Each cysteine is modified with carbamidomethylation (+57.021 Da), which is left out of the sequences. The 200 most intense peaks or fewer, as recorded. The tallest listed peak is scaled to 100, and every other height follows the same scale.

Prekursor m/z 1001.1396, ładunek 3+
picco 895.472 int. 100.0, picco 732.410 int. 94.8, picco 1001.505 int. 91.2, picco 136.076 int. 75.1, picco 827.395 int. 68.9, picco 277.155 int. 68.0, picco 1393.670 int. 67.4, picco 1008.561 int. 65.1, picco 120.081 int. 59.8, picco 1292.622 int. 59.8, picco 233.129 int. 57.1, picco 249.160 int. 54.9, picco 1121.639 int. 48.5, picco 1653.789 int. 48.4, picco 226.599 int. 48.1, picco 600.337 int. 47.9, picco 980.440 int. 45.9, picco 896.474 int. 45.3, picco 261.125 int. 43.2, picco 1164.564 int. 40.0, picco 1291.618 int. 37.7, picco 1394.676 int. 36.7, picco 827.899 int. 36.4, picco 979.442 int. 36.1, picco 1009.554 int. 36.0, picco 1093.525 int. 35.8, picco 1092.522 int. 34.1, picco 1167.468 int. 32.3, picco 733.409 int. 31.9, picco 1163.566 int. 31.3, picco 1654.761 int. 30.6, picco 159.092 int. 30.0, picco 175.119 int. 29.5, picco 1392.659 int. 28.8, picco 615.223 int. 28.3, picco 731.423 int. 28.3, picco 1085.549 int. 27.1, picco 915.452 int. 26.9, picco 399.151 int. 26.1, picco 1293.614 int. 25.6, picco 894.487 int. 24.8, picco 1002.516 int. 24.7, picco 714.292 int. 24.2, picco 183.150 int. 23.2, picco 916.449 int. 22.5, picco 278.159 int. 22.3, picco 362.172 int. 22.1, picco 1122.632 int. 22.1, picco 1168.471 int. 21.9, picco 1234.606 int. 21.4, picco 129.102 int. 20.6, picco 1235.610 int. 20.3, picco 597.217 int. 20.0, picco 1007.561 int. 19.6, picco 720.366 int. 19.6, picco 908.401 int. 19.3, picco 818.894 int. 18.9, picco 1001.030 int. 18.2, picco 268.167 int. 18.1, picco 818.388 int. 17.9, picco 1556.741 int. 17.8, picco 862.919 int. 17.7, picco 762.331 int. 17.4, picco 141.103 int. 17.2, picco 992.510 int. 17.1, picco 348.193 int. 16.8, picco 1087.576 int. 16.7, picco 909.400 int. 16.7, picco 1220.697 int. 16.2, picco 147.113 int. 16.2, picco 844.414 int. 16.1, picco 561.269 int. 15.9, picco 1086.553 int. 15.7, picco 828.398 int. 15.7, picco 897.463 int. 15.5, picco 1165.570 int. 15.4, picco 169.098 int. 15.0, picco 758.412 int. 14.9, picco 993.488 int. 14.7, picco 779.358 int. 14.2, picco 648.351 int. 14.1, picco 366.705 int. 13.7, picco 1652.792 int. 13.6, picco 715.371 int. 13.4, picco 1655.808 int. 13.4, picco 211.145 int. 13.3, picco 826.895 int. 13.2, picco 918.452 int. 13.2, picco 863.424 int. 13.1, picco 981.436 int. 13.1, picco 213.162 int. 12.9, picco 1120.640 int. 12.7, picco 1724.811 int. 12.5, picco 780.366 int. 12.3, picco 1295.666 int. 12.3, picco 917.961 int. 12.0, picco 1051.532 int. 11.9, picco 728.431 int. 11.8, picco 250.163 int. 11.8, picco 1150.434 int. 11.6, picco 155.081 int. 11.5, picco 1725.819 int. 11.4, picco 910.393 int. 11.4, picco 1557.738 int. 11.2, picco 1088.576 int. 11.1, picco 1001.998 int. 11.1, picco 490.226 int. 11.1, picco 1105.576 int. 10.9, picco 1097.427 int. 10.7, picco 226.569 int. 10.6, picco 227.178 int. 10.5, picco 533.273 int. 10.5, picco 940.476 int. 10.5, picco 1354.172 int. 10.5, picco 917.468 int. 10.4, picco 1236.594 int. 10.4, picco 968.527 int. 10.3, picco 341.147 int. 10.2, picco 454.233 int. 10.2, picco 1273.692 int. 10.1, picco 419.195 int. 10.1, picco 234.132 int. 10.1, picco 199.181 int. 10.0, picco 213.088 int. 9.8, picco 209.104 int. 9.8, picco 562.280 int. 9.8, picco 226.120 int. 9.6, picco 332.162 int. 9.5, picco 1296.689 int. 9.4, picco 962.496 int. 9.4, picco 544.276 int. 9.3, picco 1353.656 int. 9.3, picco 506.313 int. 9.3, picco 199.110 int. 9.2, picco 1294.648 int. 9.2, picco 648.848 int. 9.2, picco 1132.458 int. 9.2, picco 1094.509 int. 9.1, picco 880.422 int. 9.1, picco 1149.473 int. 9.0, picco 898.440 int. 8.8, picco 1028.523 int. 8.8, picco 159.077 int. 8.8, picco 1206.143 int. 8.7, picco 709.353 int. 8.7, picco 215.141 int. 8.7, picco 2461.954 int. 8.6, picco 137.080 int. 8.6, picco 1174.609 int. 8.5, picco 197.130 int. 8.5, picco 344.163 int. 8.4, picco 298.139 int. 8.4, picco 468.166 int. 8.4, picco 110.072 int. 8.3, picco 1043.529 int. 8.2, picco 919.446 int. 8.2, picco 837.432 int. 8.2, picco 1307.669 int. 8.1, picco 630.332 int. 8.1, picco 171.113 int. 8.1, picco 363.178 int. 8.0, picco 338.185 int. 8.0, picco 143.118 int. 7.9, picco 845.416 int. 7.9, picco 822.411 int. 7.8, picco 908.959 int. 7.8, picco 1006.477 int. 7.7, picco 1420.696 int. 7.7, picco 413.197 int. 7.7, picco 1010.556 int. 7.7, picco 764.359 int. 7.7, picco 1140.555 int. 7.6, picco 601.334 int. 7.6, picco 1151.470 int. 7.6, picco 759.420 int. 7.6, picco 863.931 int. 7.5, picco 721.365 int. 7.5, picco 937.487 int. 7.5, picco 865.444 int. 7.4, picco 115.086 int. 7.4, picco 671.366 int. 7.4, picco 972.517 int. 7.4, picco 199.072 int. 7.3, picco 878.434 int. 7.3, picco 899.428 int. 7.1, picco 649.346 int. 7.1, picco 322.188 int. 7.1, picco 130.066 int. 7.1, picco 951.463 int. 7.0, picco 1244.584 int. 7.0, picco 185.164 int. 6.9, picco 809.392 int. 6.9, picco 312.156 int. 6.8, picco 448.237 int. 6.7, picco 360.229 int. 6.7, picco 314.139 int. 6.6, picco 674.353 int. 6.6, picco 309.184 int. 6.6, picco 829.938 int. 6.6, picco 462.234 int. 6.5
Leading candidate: WNYDGSSTGQAPGEDSEVILYPQ[Deamidated]AIFR
Reliability: 80%
Next best: -
Labelled peaks: [(175.119, "y1"), (322.188, "y2"), (506.313, "y4"), (732.410, "y6"), (366.705, "y6²⁺"), (895.472, "y7"), (448.237, "y7²⁺"), (1008.561, "y8"), (1121.639, "y9"), (1220.697, "y10"), (1167.468, "b11"), (715.371, "y6-NH3"), (878.434, "y7-NH3"), (908.959, "y16-H2O²⁺"), (1149.473, "b11-H2O"), (1150.434, "b11-NH3"), (226.120, "internal-APG"), (298.139, "internal-PQ[Deamidated]A"), (399.151, "internal-PGED"), (615.223, "internal-PGEDSE"), (120.081, "immonium F"), (136.076, "immonium Y"), (159.092, "immonium W"), (137.080, "immonium Y iso1"), (733.409, "y6 iso1"), (896.474, "y7 iso1"), (1168.471, "b11 iso1")]

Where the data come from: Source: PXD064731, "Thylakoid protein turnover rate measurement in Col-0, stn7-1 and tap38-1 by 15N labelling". The specimen is from Arabidopsis thaliana. Recorded for this sample: strain: Col-0; genotype: wild type; treatment: 15N metabolic labelling. Digested with trypsin. Mass spectrometer: Orbitrap Exploris 240. Fragmentation method: HCD.